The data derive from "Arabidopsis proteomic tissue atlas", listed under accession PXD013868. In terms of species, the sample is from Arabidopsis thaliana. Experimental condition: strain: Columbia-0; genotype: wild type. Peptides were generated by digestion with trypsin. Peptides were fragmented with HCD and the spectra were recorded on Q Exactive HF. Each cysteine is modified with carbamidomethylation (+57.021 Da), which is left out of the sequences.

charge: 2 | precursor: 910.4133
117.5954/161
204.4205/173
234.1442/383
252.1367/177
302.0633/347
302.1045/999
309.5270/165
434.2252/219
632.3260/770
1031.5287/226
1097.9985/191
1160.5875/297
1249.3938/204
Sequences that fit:
* TDGEEQEAAKEPTAESK: probable, 90%
Molecular formula: C73H118N20O34 | Error: +0.1 ppm | Observed mass: 1818.812 Da
Ions assigned:
- y6, 632.3260
- y2, 234.1442
- y11, 1160.5875
- y10, 1031.5287
- y4, 434.2252